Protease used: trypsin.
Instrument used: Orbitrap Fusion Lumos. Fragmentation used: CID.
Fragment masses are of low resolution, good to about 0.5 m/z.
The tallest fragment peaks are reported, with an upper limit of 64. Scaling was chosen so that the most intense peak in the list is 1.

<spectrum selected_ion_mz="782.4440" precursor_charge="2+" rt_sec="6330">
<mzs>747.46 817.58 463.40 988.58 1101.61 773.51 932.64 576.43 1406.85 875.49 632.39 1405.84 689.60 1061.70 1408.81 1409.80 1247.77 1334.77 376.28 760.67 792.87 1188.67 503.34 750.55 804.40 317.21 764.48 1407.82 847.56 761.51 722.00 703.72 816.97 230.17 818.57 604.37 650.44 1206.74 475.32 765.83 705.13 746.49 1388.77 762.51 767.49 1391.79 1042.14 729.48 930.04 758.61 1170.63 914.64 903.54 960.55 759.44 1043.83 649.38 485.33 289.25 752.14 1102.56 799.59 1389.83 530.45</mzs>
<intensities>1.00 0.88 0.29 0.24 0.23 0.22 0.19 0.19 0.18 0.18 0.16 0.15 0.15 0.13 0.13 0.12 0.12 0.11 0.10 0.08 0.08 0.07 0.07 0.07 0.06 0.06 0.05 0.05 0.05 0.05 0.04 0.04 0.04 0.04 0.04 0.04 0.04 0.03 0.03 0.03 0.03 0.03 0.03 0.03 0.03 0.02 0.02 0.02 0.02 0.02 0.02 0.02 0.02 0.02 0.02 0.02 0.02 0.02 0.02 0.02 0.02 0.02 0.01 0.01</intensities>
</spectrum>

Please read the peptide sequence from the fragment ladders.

Precursor m/z 782.4440, charge 2+, neutral mass 1562.873 Da.

We read the y series from the C-terminus, starting from water plus a proton (19.018):
y1 376.28: +357.26 = K(+229.16)
y2 463.40: +87.12 = S
y3 576.43: +113.03 = L/I
y4 689.60: +113.17 = L/I
y5 760.67: +71.07 = A
y6 817.58: +56.91 = G
y7 932.64: +115.06 = D
y8 1061.70: +129.06 = E
y9 1247.77: +186.07 = W
Remaining mass between the last y ion and MH+: 316.11 = S with the terminal +229.16

b ladder from the N-terminus, baseline proton = 1.007:
b1 317.21: +316.20 = S with the terminal +229.16
b2 503.34: +186.13 = W
b3 632.39: +129.05 = E
b4 747.46: +115.07 = D
b5 804.40: +56.94 = G
b6 875.49: +71.09 = A
b7 988.58: +113.09 = L/I
b8 1101.61: +113.03 = L/I
b9 1188.67: +87.06 = S
From the last b ion to the whole peptide (MH+, less water): 357.20 = K(+229.16)

The spectrum matches [+229.1629]-SWEDGALISK[+229.1629], whose calculated mass is 1562.871 Da. Caveat: nothing in these steps tells L from I.

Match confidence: confident
Peak labels: 376.28 = y1+ +K[+229.1629], 463.40 = y2+ +S, 576.43 = y3+ +I, 689.60 = y4+ +L, 760.67 = y5+ +A, 817.58 = y6+ +G, 932.64 = y7+ +D, 1061.70 = y8+ +E, 1247.77 = y9+ +W, 317.21 = b1+ +[+229.1629]-S, 503.34 = b2+ +W, 632.39 = b3+ +E, 747.46 = b4+ +D, 804.40 = b5+ +G, 875.49 = b6+ +A, 988.58 = b7+ +L, 1101.61 = b8+ +I, 1188.67 = b9+ +S, 799.59 = y6-H2O+, 914.64 = y7-H2O+, 485.33 = b2-H2O+, 729.48 = b4-H2O+, 1170.63 = b9-H2O+, 289.25 = a1+, 475.32 = a2+, 604.37 = a3+, 847.56 = a6+, 773.51 = p-H2O++, 761.51 = y5+ isotope, 818.57 = y6+ isotope, 1102.56 = b8+ isotope